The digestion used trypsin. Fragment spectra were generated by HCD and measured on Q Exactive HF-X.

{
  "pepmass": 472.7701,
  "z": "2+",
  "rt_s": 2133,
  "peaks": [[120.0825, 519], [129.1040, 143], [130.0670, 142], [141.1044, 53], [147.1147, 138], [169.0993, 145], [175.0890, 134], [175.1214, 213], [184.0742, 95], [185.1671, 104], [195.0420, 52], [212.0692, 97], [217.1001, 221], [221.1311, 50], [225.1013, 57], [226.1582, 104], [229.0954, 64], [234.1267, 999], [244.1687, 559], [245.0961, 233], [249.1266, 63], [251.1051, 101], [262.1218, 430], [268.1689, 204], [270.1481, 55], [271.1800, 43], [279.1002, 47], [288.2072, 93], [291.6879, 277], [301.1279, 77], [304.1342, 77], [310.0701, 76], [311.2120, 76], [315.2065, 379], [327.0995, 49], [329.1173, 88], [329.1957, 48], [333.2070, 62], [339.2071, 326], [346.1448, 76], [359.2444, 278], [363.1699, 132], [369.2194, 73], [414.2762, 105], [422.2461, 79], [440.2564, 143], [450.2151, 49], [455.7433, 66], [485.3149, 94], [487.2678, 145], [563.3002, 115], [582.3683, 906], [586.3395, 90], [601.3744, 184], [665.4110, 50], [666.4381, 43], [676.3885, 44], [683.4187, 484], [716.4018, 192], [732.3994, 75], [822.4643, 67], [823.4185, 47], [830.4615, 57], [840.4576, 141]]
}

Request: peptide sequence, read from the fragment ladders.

The neutral mass calculated from the precursor m/z 472.7701 and charge 2+ is 943.526 Da.

y ladder, starting at 19.018 for water plus a proton, read from the C-terminus:
y1 147.1147: +128.0969 = K
y2 244.1687: +97.0540 = P
y3 315.2065: +71.0378 = A
y4 414.2762: +99.0697 = V
y5 485.3149: +71.0387 = A
y6 582.3683: +97.0534 = P
y7 683.4187: +101.0504 = T
Beyond the last y ion, up to the whole peptide (MH+): 261.11 = a gap that may be F + N (this step gives no order)

Reading the b ions from the N-terminus, with a proton (1.007) as the start:
b2 262.1218: +261.1145 = a gap that may be F + N (this step gives no order)
b3 363.1699: +101.0481 = T

From these steps alone: [261.1145 Da]TPAVAPK.

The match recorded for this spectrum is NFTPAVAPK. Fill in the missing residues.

Gap 261.1145 -> NF (261.111)
Total: 943.513 Da calculated, 943.526 Da from the precursor.

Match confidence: very strong
Fragment matches: 120.0825 is imm F, 129.1040 is y1-H2O, 141.1044 is internal PA-CO, 147.1147 is y1, 169.0993 is internal PA, 221.1311 is internal FT-CO, 226.1582 is y2-H2O, 234.1267 is a2, 244.1687 is y2, 245.0961 is b2-NH3, 249.1266 is internal FT, 262.1218 is b2, 268.1689 is internal PAV, 270.1481 is internal TPA, 291.6879 is y6²⁺, 315.2065 is y3, 333.2070 is y7-H2O²⁺, 339.2071 is internal PAVA, 346.1448 is b3-NH3, 363.1699 is b3, 369.2194 is internal TPAV, 414.2762 is y4, 485.3149 is y5, 582.3683 is y6, 665.4110 is y7-H2O, 683.4187 is y7